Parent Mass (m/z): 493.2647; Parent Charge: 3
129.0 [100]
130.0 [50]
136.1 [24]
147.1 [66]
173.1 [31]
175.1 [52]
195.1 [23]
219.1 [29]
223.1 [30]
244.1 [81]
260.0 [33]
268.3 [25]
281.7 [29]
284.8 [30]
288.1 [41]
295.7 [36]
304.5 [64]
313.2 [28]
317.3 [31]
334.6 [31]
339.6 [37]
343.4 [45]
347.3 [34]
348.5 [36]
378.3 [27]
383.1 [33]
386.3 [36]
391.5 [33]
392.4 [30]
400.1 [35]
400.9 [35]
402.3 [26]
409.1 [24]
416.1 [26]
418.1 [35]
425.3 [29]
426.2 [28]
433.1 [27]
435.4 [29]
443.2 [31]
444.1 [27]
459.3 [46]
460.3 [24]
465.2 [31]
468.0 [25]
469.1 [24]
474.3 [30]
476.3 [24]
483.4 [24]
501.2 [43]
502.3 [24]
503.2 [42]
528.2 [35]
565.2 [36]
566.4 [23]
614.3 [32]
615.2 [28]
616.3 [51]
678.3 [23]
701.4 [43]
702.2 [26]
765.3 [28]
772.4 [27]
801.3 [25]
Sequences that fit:
1. RKDQNASIM(ox)ASLK (0.99)
Molecular formula: C60H108N20O21S | Calculated monoisotopic mass: 1476.7719 Da | Precursor mass error: +0.3 ppm | Backbone bonds with an ion: 9 of 12 | Observed mass: 1476.772 Da
Peak annotations:
a1 or y1-H2O 129.0
y1 147.1
y2 260.0
y6(2+) 339.6
y3 347.3
y7(2+) 383.1
b3 400.1
y4 418.1
b4 528.2
y5 565.2
y6 678.3
y7 765.3

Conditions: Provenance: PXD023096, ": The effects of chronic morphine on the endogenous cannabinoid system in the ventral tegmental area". The biological source of the sample is Rattus norvegicus. Sample conditions: strain: Sprague Dawley; material: ventral tegmental area tissue; extract: RIPA lysate, SDS-PAGE in-gel trypsin digest. The mass spectrometer used for acquisition was Orbitrap Fusion Lumos. Low-resolution MS/MS; allow 0.5 m/z on fragment masses.